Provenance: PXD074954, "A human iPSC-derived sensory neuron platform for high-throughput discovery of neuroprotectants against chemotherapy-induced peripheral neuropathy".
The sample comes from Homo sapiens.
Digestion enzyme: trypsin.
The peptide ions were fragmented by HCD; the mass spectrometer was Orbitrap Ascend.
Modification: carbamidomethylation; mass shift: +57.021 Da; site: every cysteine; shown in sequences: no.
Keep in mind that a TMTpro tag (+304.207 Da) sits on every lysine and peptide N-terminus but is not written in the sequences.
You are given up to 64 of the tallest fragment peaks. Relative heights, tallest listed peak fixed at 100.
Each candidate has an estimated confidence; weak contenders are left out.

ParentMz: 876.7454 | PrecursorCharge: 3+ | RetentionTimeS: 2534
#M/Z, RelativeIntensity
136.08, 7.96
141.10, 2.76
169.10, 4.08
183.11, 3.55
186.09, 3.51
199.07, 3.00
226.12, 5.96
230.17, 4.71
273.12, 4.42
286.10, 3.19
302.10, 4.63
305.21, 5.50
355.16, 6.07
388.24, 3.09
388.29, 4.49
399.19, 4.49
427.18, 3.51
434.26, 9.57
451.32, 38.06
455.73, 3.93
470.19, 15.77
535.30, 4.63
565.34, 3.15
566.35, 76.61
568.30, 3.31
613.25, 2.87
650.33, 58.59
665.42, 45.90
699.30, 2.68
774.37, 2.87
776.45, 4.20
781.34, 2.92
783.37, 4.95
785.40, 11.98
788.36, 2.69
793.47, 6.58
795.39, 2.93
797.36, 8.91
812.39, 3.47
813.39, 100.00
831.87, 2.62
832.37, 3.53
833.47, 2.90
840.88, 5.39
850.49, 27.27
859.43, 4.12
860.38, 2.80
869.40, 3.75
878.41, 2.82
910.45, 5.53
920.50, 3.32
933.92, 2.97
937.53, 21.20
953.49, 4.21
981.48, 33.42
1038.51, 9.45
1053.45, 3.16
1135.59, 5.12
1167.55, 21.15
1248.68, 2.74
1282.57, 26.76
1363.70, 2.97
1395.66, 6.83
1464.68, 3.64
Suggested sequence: ETDYPAGEDLS[+79.9663]ESGQVDK (very high, 99%)
Calculated monoisotopic mass: 2627.2137 Da
Bonds covered: 16 of 17
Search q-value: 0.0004
Precursor neutral mass: 2627.214 Da
Fragment annotation: 136.08 = imm(Y) | 141.10 = int(PA-CO) | 169.10 = int(PA) | 186.09 = int(GQ) | 226.12 = int(PAG) | 273.12 = int(SGQ) | 302.10 = int(GED) | 305.21 = whole tag | 355.16 = int(PAGE) | 388.24 = y4-H2O^2+ | 434.26 = b1 | 451.32 = y1 | 470.19 = int(PAGED) | 535.30 = b2 | 566.35 = y2 | 568.30 = y8-H3PO4^2+ | 650.33 = b3 | 665.42 = y3 | 776.45 = y4-NH3 | 785.40 = a4 | 793.47 = y4 | 795.39 = b4-H2O | 813.39 = b4 | 833.47 = y5-NH3 | 850.49 = y5 | 859.43 = y14-H3PO4^2+ | 910.45 = b5 | 920.50 = y6-NH3 | 937.53 = y6 | 953.49 = a6 | 981.48 = b6 | 1038.51 = b7 | 1135.59 = y8-H3PO4 | 1167.55 = b8 | 1248.68 = y9-H3PO4 | 1282.57 = b9 | 1363.70 = y10-H3PO4 | 1395.66 = b10 | 1464.68 = b11-H3PO4